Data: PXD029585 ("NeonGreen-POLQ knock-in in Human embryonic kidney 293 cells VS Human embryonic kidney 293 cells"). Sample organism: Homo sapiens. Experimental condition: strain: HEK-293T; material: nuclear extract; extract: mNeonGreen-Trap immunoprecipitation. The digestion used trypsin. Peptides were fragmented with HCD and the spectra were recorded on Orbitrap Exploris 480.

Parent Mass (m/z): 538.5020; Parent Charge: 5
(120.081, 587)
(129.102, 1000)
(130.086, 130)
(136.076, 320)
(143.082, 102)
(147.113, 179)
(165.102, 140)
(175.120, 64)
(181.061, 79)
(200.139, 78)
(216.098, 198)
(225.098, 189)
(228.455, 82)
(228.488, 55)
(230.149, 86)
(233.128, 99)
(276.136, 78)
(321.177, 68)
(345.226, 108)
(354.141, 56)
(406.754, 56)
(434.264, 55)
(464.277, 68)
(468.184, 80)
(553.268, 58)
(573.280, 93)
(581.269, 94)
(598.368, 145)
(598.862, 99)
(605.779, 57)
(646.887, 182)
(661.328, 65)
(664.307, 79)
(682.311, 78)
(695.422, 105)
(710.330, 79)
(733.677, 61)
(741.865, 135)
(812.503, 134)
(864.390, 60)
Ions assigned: {"120.081": "Imm-F", "129.102": "y1-H2O", "130.086": "y1-NH3", "143.082": "b2", "147.113": "y1", "230.149": "y2-H2O", "406.754": "y7^2+", "598.368": "y11^2+", "646.887": "y12^2+", "695.422": "y13^2+", "812.503": "y7"}
First choice: AADEDVFRKPGLPPPASKPLRPTTK (good, 90%)
Modifications: none | Calculated mass: 2687.4759 Da | Matched intensity: 49% | Protein match: Probable helicase senataxin (SETX, Q7Z333) | Organism: Homo sapiens | Precursor neutral mass: 2687.474 Da | Residues whose order the peaks leave open: D3-L12, P15-K18, P19-T24